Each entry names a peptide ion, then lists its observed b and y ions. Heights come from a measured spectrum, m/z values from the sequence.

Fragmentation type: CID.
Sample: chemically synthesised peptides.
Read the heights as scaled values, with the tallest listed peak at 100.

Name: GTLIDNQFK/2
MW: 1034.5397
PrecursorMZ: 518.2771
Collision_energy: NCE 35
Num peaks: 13
272.1605 15 b3
294.1812 7 y2
385.2445 22 b4
422.2398 3 y3
439.2425 78 y7++
489.7664 3 y8++
500.2715 22 b5
536.2827 15 y4
651.3097 100 y5
742.3730 3 b7
764.3937 78 y6
877.4778 18 y7
889.4414 7 b8

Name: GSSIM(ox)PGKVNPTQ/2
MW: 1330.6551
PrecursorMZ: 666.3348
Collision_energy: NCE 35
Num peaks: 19
248.1241 1 y2
345.1768 22 y3
459.2198 8 y4
492.2122 17 b5
494.2500 16 y9++
542.7764 3 b11++
550.7921 9 y10++
558.2882 4 y5
589.2650 2 b6
593.3002 18 b12++
594.3081 8 y11++
646.2865 1 b7
686.3832 2 y6
743.4046 3 y7
774.3815 4 b8
840.4574 100 y8
873.4499 10 b9
987.4928 70 y9
1185.5933 13 b12

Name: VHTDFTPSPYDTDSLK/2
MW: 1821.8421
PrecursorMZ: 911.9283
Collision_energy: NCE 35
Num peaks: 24
338.1823 3 b3
347.2289 4 y3
453.2092 5 b4
462.2558 2 y4
563.3035 11 y5
600.2776 13 b5
678.3304 3 y6
701.3253 31 b6
793.8647 2 y14++
798.3781 2 b7
838.8755 2 b15++
862.3941 22 y15++
885.4101 6 b8
938.4465 13 y8
1025.4786 6 y9
1122.5314 100 y10
1145.5262 2 b10
1223.5790 32 y11
1260.5531 10 b11
1370.6475 14 y12
1476.6278 6 b13
1485.6744 14 y13
1586.7220 35 y14
1676.7439 3 b15

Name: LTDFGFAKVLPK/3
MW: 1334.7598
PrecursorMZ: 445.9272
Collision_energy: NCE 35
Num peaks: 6
215.1390 9 b2
244.1656 1 y2
430.2737 2 y8++
503.8078 9 y9++
561.3213 100 y10++
611.8452 50 y11++

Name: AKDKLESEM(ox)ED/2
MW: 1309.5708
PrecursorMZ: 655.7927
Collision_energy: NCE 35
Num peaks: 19
200.1394 7 b2
263.0874 7 y2
315.1663 14 b3
410.1228 42 y3
443.2613 23 b4
524.7526 16 b9++
539.1653 19 y4
556.3453 37 b5
589.2739 88 b10++
620.2741 14 y10++
626.1974 49 y5
685.3879 100 b6
755.2400 19 y6
772.4199 21 b7
868.3240 19 y7
901.4625 56 b8
996.4190 23 y8
1048.4979 42 b9
1111.4459 58 y9

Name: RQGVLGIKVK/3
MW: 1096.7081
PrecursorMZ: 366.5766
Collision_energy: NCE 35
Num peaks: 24
143.0871 4 b2++
147.1128 7 y1
171.5979 4 b3++
221.1321 5 b4++
244.1838 6 y4++
246.1812 4 y2
272.6945 23 y5++
277.6741 2 b5++
285.1670 7 b2
306.1848 2 b6++
329.2365 39 y6++
342.1884 22 b3
374.2762 10 y3
407.2815 2 y8++
426.7743 4 b8++
441.2568 100 b4
471.3108 10 y9++
476.3085 10 b9++
487.3603 12 y4
544.3817 72 y5
554.3409 11 b5
611.3624 7 b6
657.4658 17 y6
724.4464 4 b7

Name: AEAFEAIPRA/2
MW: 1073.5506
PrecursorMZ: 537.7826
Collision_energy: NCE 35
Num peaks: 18
201.0870 12 b2
246.1561 2 y2
272.1241 12 b3
343.2088 100 y3
402.2242 2 y7++
419.1925 13 b4
437.7427 10 y8++
456.2929 30 y4
493.2587 15 b9++
502.2640 3 y9++
527.3300 31 y5
548.2351 8 b5
619.2722 23 b6
656.3726 26 y6
732.3563 65 b7
803.4410 16 y7
829.4091 1 b8
874.4781 20 y8

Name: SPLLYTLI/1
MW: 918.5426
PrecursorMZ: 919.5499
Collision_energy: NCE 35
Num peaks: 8
298.1761 2 b3
411.2602 8 b4
509.2970 3 y4
574.3235 29 b5
622.3810 3 y5
675.3712 24 b6
735.4651 2 y6
788.4553 100 b7

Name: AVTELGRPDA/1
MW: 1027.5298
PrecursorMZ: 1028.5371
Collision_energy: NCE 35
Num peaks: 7
514.2871 3 b5
628.3413 11 y6
727.4097 23 b7
824.4625 2 b8
858.4316 1 y8
939.4894 100 b9
957.5000 33 y9

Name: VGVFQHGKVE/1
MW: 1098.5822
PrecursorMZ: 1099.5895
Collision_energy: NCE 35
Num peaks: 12
375.2238 3 y3
432.2453 3 y4
531.2925 1 b5
569.3042 32 y5
668.3515 50 b6
697.3628 8 y6
725.3729 31 b7
844.4312 14 y7
853.4679 100 b8
943.4996 5 y8
952.5363 98 b9
1000.5211 5 y9

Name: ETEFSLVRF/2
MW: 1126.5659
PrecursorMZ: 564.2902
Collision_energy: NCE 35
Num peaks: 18
166.0863 10 y1
231.0975 4 b2
322.1874 100 y2
360.1401 5 b3
384.7238 7 y6++
421.2558 65 y3
449.2451 5 y7++
481.7507 75 b8++
499.7689 2 y8++
507.2086 4 b4
534.3398 47 y4
594.2406 3 b5
621.3719 73 y5
707.3246 6 b6
768.4403 33 y6
806.3931 11 b7
897.4828 17 y7
962.4942 26 b8

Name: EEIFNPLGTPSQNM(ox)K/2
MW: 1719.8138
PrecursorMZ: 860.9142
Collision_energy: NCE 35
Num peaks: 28
259.0925 2 b2
294.1482 1 y2
372.1765 6 b3
408.1911 5 y3
519.2449 5 b4
536.2497 5 y4
544.7739 7 y10++
601.7953 6 y11++
623.2817 4 y5
633.2878 16 b5
675.3295 9 y12++
720.3345 100 y6
730.3406 3 b6
731.8716 9 y13++
796.3929 6 y14++
821.3822 23 y7
843.4247 52 b7
878.4036 45 y8
900.4462 6 b8
991.4877 6 y9
1001.4938 26 b9
1088.5405 98 y10
1185.5786 4 b11
1202.5834 27 y11
1313.6372 2 b12
1349.6519 8 y12
1427.6802 1 b13
1574.7156 2 b14

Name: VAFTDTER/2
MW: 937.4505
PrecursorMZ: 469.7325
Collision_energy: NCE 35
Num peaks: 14
171.1128 30 b2
175.1190 13 y1
304.1616 3 y2
318.1812 13 b3
384.6798 80 y6++
405.2092 12 y3
419.2289 12 b4
420.1983 5 y7++
520.2361 22 y4
534.2559 3 b5
621.2839 38 y5
764.3461 3 b7
768.3522 100 y6
839.3893 10 y7

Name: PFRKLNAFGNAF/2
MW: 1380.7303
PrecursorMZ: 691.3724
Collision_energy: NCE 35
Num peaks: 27
237.1234 2 y2
245.1284 2 b2
351.1663 1 y3
378.7294 4 b6++
401.2296 8 b3
408.1878 3 y4
414.2480 3 b7++
487.7822 12 b8++
491.2613 4 y9++
516.2929 12 b9++
529.3245 14 b4
555.2562 12 y5
569.3118 8 y10++
573.3143 30 b10++
608.8329 100 b11++
626.2933 9 y6
642.4086 27 b5
740.3362 7 y7
756.4515 19 b6
827.4886 32 b7
853.4203 6 y8
974.5571 34 b8
981.5153 8 y9
1031.5785 11 b9
1137.6163 3 y10
1145.6215 3 b10
1216.6586 2 b11